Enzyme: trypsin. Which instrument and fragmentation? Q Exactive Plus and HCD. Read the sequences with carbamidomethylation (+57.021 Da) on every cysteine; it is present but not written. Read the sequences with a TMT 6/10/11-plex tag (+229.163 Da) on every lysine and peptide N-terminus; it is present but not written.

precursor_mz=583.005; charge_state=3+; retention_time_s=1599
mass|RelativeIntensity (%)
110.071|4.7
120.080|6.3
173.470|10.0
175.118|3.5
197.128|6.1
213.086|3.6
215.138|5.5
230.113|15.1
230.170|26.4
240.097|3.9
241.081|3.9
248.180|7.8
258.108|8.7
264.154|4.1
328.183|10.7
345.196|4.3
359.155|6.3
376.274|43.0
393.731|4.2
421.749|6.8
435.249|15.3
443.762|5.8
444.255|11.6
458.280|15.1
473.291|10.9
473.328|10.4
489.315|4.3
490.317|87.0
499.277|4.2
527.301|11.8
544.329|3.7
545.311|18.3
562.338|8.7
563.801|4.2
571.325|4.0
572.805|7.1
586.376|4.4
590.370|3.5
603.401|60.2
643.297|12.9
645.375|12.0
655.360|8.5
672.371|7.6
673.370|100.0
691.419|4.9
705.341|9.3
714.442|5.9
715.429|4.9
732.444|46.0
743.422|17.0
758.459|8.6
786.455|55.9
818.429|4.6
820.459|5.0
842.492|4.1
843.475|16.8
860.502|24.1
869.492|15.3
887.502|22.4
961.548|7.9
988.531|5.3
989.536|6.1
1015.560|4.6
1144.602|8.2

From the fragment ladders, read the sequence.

At charge 3+, a precursor m/z of 583.005 gives a neutral mass of 1745.993 Da.

y ions in order from the C-terminus, measured from water plus a proton (19.018):
y1 376.274: +357.256 = K(+229.16)
y2 490.317: +114.043 = N
y3 603.401: +113.084 = L/I
y4 732.444: +129.043 = E
y5 860.502: +128.058 = Q
y6 961.548: +101.046 = T
Subtract the last y ion from the whole peptide (MH+): 785.45 = a gap (residues unknown)

Stepping through the b ions from the N-terminus, beginning from a proton (1.007):
b1 345.196: +344.189 = D with the terminal +229.16
b2 458.280: +113.084 = L/I
b3 545.311: +87.031 = S
b4 673.370: +128.059 = Q
b5 786.455: +113.085 = L/I
b6 887.502: +101.047 = T
b7 1015.560: +128.058 = Q
b8 1144.602: +129.042 = E
The gap from the last b ion to the whole peptide (MH+, less water) is 584.39, which corresponds to a gap (residues unknown)

The peptide comes out as DISQLTQELNK, calculated mass 1745.993 Da. The steps do not tell L from I, so the letters chosen there are not shown by the ladders.

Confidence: 99%
Fragment matches: int LT-H2O = 197.128 | int LT = 215.138 | int TQ = 230.113 | whole tag = 230.170 | int QE-H2O = 240.097 | int QE = 258.108 | b(1) = 345.196 | int TQE = 359.155 | y(1) = 376.274 | y(5)-H2O++ = 421.749 | b(2) = 458.280 | y(2)-NH3 = 473.291 | y(2) = 490.317 | b(3)-H2O = 527.301 | b(3) = 545.311 | y(3)-NH3 = 586.376 | y(3) = 603.401 | a(4) = 645.375 | b(4)-H2O = 655.360 | b(4) = 673.370 | y(4) = 732.444 | a(5) = 758.459 | b(5) = 786.455 | y(5)-H2O = 842.492 | y(5)-NH3 = 843.475 | y(5) = 860.502 | b(6)-H2O = 869.492 | b(6) = 887.502 | y(6) = 961.548 | b(7) = 1015.560 | b(8) = 1144.602